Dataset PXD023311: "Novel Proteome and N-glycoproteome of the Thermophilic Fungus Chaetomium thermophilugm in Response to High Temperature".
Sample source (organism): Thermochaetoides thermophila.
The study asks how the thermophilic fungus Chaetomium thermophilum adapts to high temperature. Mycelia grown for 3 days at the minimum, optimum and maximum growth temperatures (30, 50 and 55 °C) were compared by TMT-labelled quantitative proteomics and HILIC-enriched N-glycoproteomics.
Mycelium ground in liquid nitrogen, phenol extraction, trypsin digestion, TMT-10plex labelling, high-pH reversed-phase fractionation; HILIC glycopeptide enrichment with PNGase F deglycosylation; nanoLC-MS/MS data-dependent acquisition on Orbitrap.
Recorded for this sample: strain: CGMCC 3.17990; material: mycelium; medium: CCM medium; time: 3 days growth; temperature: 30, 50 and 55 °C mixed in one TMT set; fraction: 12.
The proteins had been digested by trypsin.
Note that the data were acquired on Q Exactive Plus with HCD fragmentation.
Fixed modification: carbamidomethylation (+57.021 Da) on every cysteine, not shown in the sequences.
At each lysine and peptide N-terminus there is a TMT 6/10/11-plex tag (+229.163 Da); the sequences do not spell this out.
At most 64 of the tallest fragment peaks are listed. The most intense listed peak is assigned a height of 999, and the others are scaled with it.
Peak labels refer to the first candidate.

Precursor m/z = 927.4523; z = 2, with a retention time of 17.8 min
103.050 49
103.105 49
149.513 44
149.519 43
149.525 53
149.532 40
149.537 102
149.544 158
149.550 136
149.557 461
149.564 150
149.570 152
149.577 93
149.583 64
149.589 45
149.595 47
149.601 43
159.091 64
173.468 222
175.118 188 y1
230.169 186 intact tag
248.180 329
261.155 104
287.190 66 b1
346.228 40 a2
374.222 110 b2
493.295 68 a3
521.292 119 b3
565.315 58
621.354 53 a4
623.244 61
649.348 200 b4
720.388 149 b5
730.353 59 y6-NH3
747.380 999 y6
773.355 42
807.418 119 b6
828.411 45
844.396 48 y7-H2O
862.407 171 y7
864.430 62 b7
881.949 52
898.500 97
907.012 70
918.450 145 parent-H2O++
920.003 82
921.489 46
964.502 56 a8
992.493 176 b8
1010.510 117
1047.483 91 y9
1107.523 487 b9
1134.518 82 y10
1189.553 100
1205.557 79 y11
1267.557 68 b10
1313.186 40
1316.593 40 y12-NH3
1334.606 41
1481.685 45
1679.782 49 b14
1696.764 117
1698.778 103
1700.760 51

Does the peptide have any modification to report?
Yep: deamidation on N9.

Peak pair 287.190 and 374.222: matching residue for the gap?
Delta = 87.032; match: serine (S) (residue mass 87.032).

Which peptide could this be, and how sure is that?
* GSFQASGQN(deam)CIGIER 0.99

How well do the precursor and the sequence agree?
Calculated m/z 927.4543 implies an error of -2.2 ppm.